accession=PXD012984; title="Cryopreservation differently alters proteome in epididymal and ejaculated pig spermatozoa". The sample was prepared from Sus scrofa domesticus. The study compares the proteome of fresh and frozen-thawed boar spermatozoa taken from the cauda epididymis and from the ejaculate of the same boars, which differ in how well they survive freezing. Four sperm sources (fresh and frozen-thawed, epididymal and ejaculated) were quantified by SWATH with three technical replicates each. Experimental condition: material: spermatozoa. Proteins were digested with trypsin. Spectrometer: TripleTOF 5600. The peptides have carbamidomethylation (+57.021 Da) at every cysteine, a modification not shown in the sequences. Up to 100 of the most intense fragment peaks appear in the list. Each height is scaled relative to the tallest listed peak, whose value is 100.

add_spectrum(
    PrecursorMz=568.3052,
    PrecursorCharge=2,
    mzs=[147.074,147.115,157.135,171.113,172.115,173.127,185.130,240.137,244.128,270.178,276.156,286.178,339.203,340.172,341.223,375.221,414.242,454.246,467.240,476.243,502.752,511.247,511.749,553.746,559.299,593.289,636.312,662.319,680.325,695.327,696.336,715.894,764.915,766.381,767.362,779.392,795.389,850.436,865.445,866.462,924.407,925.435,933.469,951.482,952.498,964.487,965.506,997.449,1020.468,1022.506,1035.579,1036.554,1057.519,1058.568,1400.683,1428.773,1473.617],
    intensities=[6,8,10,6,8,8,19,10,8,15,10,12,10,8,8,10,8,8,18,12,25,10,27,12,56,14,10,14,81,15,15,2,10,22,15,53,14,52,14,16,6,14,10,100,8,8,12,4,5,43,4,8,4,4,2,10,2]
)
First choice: IATAVSSMVEK (prob. 99%)
Mods: none
Molecular formula: C48H86N12O17S
Cleavages seen: 9 of 10
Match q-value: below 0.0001
Residues whose order the peaks leave open: S7-M8
Fragment matches:
147.115 y1
157.135 a2
171.113 internal-AV
185.130 b2
244.128 internal-ATA
276.156 y2
286.178 b3
339.203 b4-18
375.221 y3
467.240 y9-18^2+
476.243 y9^2+
502.752 y10-18^2+
559.299 precursor-18^2+
593.289 y5
662.319 y6-18
680.325 y6
779.392 y7
850.436 y8
933.469 y9-18
951.482 y9
1022.506 y10